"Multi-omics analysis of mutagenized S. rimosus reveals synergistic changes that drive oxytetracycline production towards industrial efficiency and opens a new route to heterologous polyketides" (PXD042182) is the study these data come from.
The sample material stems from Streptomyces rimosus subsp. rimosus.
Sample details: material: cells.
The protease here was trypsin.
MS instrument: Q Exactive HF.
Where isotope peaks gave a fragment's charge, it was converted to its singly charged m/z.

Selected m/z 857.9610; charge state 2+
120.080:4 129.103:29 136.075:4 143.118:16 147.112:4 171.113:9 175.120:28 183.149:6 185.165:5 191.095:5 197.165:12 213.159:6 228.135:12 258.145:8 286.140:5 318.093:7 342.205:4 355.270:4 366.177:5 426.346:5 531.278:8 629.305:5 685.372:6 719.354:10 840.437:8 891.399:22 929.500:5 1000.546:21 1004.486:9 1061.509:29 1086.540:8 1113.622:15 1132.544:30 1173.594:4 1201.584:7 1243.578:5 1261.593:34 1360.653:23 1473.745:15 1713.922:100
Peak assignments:
y1+: 175.120
int(GIG): 228.135
int(IGD): 286.140
int(LVE): 342.205
b3+: 355.270
y6+: 719.354
y8+: 891.399
y9+: 1004.486
y10+: 1061.509
y11+: 1132.544
y12-H2O+: 1243.578
y12+: 1261.593
y13+: 1360.653
y14+: 1473.745
Best match: KILVEAGIGDVAVC(cam)DR
Conf.: 99%
Modifications: carbamidomethylation on C14
Calculated monoisotopic mass: 1713.9084 Da
Precursor mass error: -0.5 ppm
Explained intensity: 42%
Protein's organism: Streptomyces rimosus
Measured neutral mass: 1713.907 Da
Specificity: one end was not made by the enzyme